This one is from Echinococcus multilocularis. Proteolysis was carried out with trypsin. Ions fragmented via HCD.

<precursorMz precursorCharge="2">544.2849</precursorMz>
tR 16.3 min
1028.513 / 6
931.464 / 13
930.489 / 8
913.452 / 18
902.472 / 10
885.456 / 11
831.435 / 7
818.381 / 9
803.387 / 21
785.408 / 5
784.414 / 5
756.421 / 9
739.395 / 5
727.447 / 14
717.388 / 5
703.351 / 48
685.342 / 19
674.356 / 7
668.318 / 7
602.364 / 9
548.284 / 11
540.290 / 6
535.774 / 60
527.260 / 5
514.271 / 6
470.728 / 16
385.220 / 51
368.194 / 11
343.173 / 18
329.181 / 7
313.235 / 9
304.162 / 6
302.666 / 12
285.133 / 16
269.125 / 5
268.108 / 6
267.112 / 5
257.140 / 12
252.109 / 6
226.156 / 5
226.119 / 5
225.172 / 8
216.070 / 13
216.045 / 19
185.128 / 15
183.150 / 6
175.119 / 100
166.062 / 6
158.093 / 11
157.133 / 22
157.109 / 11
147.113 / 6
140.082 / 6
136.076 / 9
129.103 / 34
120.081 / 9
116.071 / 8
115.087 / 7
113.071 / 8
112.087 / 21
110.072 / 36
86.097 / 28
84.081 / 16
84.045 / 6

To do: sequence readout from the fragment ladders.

The precursor sits at m/z 544.2849 with charge 2+, so the neutral mass is 1086.555 Da.

Beginning at water plus a proton (19.018), read the y ions from the C-terminus:
y1 175.119: +156.101 = R
y2 304.162: +129.043 = E
y4 540.290: +236.128 = a gap that may be H + V (this step gives no order)
y5 703.351: +163.061 = Y
y6 818.381: +115.030 = D
y7 931.464: +113.083 = L/I
Whole peptide (MH+) minus the last y ion: 156.10 = R

The b series is read from the N-terminus and starts from a proton (1.007):
b? 385.220: +384.213 = residues not identified by this step
b? 548.284: +163.064 = Y
b? 685.342: +137.058 = H
b? 784.414: +99.072 = V
b? 913.452: +129.038 = E
From: last b ion; to: whole peptide (MH+ - H2O); difference: 156.10 = R

The matching sequence is RLDYHVER, which has a calculated mass of 1086.557 Da. These steps cannot tell L from I.

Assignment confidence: confident, 99%
Fragment ions:
  84.045 imm(E-H2O)
  86.097 imm(L/I)
  110.072 imm(H)
  112.087 imm(R-NH3)
  136.076 imm(Y)
  157.109 y1-H2O+
  158.093 y1-NH3+
  175.119 y1+
  304.162 y2+
  343.173 b5++
  368.194 b3-NH3+
  385.220 b3+
  535.774 parent-NH3++
  540.290 y4+
  548.284 b4+
  668.318 b5-NH3+
  685.342 b5+
  703.351 y5+
  756.421 a6+
  784.414 b6+
  818.381 y6+
  885.456 a7+
  913.452 b7+
  931.464 y7+
Further peaks fit a co-eluting peptide: ALANDAIDRK (2+), giving y1+ 147.113, b2+ 185.128, y5+ 602.364, y6+ 717.388, y7+ 831.435, y8+ 902.472